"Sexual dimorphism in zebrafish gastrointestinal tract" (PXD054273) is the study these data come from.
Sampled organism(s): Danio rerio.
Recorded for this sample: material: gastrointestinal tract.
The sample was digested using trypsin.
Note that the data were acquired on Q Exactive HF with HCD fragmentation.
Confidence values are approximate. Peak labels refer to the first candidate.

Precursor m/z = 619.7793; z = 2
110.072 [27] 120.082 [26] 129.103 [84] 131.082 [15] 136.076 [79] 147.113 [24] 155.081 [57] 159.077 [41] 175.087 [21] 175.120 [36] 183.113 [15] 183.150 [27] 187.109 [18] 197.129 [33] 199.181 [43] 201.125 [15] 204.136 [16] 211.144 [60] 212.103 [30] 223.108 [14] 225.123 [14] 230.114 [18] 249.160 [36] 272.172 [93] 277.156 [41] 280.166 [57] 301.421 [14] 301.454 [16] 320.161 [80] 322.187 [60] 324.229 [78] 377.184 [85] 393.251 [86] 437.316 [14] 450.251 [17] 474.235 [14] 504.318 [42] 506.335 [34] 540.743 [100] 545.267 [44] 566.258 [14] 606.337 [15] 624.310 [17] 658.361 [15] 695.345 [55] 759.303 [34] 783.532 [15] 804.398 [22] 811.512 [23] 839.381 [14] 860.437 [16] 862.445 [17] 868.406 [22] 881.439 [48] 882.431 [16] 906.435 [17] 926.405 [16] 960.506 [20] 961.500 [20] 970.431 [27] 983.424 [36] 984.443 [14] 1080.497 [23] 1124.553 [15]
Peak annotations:
- F immonium, 120.082
- a2, 131.082
- b2, 159.077
- y1, 175.120
- y2, 322.187
- y9^2+, 540.743
- y4, 566.258
- y6, 839.381
- y7, 926.405
- y8, 983.424
Putative peptide: ASPGSC(+57.02)LEDFR - firm, 99%
PTMs: carbamidomethylation on C6
Chemical formula: C51H79N15O19S
Monoisotopic mass: 1237.5397 Da
Mass error: +3.5 ppm
Share of listed intensity explained: 17%
Bond coverage: 7 of 10
From protein: Uncharacterized protein col4a2 (col4a2, A0A8M6Z838)
Protein's organism: Danio rerio
Precursor neutral mass: 1237.544 Da